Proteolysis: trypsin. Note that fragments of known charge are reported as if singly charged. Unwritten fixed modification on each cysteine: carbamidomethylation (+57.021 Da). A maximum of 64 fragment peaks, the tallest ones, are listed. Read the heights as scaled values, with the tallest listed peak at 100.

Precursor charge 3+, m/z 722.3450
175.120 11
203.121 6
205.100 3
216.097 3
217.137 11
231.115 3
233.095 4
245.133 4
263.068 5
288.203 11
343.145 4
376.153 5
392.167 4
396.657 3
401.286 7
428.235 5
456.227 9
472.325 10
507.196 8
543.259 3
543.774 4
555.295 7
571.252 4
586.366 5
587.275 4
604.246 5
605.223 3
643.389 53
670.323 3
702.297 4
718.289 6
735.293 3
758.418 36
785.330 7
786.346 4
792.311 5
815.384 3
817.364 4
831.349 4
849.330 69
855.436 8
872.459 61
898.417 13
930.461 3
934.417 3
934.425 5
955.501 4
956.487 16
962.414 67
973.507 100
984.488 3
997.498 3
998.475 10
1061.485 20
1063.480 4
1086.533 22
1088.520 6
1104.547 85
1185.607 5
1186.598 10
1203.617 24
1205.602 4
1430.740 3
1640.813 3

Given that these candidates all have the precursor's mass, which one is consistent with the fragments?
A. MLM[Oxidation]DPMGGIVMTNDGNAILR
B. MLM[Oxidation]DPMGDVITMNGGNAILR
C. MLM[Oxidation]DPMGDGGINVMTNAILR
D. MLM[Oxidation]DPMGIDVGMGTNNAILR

The answer is A. The b and y ion matches total 21 for A, 13 for B, 12 for C and 12 for D.

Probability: 0.95
Alternatives: M[Oxidation]LMDPMGGIVMTNDGNAILR (0.05)
What each peak is, taking the likeliest candidate: 175.120 -> y1 | 203.121 -> internal VM-CO | 205.100 -> internal MT-CO | 216.097 -> internal TN | 217.137 -> a2 | 231.115 -> internal VM | 233.095 -> internal MT | 245.133 -> b2 | 263.068 -> internal M[Oxidation]D | 288.203 -> y2 | 343.145 -> internal PMGG | 376.153 -> internal LM[Oxidation]D | 392.167 -> b3 | 401.286 -> y3 | 456.227 -> internal PMGGI | 472.325 -> y4 | 507.196 -> b4 | 543.774 -> y10-H2O^2+ | 555.295 -> internal PMGGIV | 586.366 -> y5 | 604.246 -> b5 | 643.389 -> y6 | 735.293 -> b6 | 758.418 -> y7 | 785.330 -> b8-CH4SO | 792.311 -> b7 | 849.330 -> b8 | 855.436 -> y8-NH3 | 872.459 -> y8 | 898.417 -> b9-CH4SO | 934.417 -> a9 | 955.501 -> y9-H2O | 956.487 -> y9-NH3 | 962.414 -> b9 | 973.507 -> y9 | 1061.485 -> b10 | 1086.533 -> y10-H2O | 1104.547 -> y10 | 1185.607 -> y11-H2O | 1186.598 -> y11-NH3 | 1203.617 -> y11 | 1430.740 -> y14 | 1640.813 -> y16-H2O